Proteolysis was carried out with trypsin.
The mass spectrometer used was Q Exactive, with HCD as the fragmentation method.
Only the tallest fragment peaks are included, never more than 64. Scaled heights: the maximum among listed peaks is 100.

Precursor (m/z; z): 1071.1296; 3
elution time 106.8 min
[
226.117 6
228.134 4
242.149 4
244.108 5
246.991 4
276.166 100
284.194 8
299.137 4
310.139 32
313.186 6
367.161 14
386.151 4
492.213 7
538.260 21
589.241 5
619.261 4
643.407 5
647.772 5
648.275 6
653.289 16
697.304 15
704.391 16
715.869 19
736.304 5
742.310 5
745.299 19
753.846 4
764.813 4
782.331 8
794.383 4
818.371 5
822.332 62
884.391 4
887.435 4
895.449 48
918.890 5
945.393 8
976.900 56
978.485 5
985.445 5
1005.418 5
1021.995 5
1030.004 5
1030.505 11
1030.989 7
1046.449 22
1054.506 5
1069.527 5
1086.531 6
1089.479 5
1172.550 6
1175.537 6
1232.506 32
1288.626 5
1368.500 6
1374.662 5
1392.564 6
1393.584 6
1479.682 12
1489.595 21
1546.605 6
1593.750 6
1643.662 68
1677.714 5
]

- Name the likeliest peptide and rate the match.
  GWSGNSWGGISLGPPDPGPC[Carbamidomethyl]GETYEDFDTR
Probability correct: 99%

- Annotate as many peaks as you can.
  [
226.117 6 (?)
228.134 4 (int(GGI))
242.149 4 (?)
244.108 5 (b2)
246.991 4 (?)
276.166 100 (y2)
284.194 8 (?)
299.137 4 (?)
310.139 32 (int(PPD))
313.186 6 (?)
367.161 14 (int(GPPD))
386.151 4 (?)
492.213 7 (?)
538.260 21 (y4)
589.241 5 (b6)
619.261 4 (?)
643.407 5 (?)
647.772 5 (?)
648.275 6 (?)
653.289 16 (y5)
697.304 15 (?)
704.391 16 (?)
715.869 19 (?)
736.304 5 (y12-H2O^2)
742.310 5 (?)
745.299 19 (y12^2)
753.846 4 (?)
764.813 4 (y13-H2O^2)
782.331 8 (y6)
794.383 4 (?)
818.371 5 (?)
822.332 62 (y14^2)
884.391 4 (?)
887.435 4 (?)
895.449 48 (?)
918.890 5 (?)
945.393 8 (y7)
976.900 56 (y17^2)
978.485 5 (?)
985.445 5 (?)
1005.418 5 (y18^2)
1021.995 5 (?)
1030.004 5 (?)
1030.505 11 (?)
1030.989 7 (?)
1046.449 22 (y8)
1054.506 5 (?)
1069.527 5 (?)
1086.531 6 (?)
1089.479 5 (b11)
1172.550 6 (?)
1175.537 6 (?)
1232.506 32 (y10)
1288.626 5 (?)
1368.500 6 (?)
1374.662 5 (?)
1392.564 6 (?)
1393.584 6 (?)
1479.682 12 (?)
1489.595 21 (y12)
1546.605 6 (y13)
1593.750 6 (?)
1643.662 68 (y14)
1677.714 5 (?)
]

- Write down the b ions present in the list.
  b2, b6 and b11.

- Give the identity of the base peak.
  m/z 276.166 is due to y2, that is, the last 2 residues (TR), charge 1+.